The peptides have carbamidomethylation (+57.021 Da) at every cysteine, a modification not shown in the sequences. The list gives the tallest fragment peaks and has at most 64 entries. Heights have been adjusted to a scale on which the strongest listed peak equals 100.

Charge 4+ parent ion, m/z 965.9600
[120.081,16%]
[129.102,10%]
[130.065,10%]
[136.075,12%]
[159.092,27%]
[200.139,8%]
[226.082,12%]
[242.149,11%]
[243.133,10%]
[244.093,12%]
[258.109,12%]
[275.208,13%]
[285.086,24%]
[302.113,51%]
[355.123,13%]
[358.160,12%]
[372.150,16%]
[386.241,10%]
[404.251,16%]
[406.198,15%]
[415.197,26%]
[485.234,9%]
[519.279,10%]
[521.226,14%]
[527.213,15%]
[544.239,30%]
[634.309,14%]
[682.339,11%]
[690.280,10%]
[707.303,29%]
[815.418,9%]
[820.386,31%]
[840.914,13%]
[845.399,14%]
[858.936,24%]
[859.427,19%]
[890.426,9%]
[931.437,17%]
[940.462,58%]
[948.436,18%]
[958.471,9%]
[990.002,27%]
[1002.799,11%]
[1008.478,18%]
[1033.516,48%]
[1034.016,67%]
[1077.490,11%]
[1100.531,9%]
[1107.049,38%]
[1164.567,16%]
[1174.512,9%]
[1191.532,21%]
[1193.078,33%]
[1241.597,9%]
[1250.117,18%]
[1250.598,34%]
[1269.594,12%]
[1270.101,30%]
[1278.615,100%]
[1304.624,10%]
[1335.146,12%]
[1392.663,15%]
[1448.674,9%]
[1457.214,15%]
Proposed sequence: WDLEYLQENIGNGDFSVYSASTHKFLYYDEKK as its M+1 isotope (90%)
PTMs: none; Formula: C178H251N41O56; Monoisotopic mass: 3858.8053 Da; Species: Homo sapiens; Residues whose order the peaks leave open: W1-D2, G11-N12, A20-L26
Fragment matches:
120.081 immonium F
129.102 y1-H2O
136.075 immonium Y
159.092 immonium W
226.082 internal EN-H2O
242.149 internal LQ
243.133 internal LE
244.093 internal EN
258.109 internal QE
275.208 y2
302.113 b2
358.160 internal DLE
372.150 internal QEN
386.241 y3-H2O
404.251 y3
406.198 internal LEY
415.197 b3
485.234 internal LQEN
519.279 y4
521.226 internal DLEY
544.239 b4
682.339 y5
707.303 b5
815.418 y13^2
820.386 b6
845.399 y6
858.936 y14^2
890.426 y23^3
940.462 y15^2
948.436 b7
990.002 y16^2
1033.516 y17^2
1034.016 y17^2 iso1
1077.490 b8
1107.049 y18^2
1164.567 y19^2
1174.512 b9-NH3
1191.532 b9
1193.078 y20^2
1241.597 y21-NH3^2
1269.594 y22-H2O^2
1270.101 y22-NH3^2
1278.615 y22^2
1304.624 b10
1335.146 y23^2

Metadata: The sample was sourced from Homo sapiens. Cleaved with trypsin. Dissociation method: HCD.